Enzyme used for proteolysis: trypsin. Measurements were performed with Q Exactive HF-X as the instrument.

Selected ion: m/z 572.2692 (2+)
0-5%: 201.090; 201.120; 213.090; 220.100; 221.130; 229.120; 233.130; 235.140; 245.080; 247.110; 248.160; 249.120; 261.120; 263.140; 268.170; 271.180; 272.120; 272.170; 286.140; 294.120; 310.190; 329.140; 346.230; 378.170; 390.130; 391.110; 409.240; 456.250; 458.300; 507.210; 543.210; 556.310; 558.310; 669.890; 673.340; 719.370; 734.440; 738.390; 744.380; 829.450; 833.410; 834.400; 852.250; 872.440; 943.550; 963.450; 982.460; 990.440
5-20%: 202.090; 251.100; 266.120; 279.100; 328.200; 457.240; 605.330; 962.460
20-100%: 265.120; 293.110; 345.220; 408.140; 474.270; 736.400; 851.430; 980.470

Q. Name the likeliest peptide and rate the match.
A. YEDYVEGLR - 99%

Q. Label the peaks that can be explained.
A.
m/z 851.430: y7
m/z 265.120: a2
m/z 736.400: y6
m/z 345.220: y3
m/z 474.270: y4
m/z 980.470: y8
m/z 293.110: b2
m/z 408.140: b3
m/z 962.460: y8-H2O
m/z 457.240: y4-NH3
m/z 279.100: int. DY
m/z 328.200: y3-NH3
m/z 834.400: y7-NH3
m/z 963.450: y8-NH3
m/z 390.130: b3-H2O
m/z 456.250: y4-H2O
m/z 833.410: y7-H2O
m/z 271.180: y2-NH3
m/z 229.120: y4-NH3(2+)
m/z 263.140: int. YV
m/z 286.140: int. VEG
m/z 556.310: y5-NH3
m/z 507.210: int. EDYV
m/z 719.370: y6-NH3

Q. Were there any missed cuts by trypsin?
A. No site was missed.

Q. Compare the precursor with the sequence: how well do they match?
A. The error is -0.5 ppm, given a calculated m/z of 572.2695.

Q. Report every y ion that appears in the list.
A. y3, y4, y6, y7 and y8.